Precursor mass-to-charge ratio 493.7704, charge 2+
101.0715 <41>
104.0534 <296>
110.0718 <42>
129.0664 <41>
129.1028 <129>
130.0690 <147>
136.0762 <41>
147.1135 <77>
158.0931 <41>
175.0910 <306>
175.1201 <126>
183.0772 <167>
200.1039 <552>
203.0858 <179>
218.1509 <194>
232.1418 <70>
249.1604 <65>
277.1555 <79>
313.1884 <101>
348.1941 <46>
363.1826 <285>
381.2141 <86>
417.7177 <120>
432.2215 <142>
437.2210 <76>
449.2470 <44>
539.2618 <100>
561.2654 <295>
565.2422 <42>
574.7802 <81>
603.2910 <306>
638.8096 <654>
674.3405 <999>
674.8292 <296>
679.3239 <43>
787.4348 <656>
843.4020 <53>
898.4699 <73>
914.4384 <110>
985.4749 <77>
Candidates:
#1 AQILEAEGR	99%
Matched intensity: 32%; Cleavages seen: 6 of 8; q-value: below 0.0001; Taxon: Nitratidesulfovibrio vulgaris; Measured neutral mass: 985.526 Da
Labelled peaks: 101.07 = Q immonium; 158.09 = y1-NH3; 175.12 = y1; 183.08 = b2-NH3; 200.10 = b2; 232.14 = y2; 313.19 = b3; 432.22 = y4; 449.25 = y8-H2O²⁺; 561.27 = y5; 787.43 = y7; 898.47 = y8-NH3

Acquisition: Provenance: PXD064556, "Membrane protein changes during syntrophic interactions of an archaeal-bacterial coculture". The study's record names Nitratidesulfovibrio vulgaris str. Hildenborough and Methanococcus maripaludis S2. Conditions of this sample: material: whole cells; medium: CCMA medium, anaerobic, 37 °C; time: stationary phase. The proteins underwent trypsin digestion. MS2 spectra: HCD, acquired on Orbitrap Exploris 480.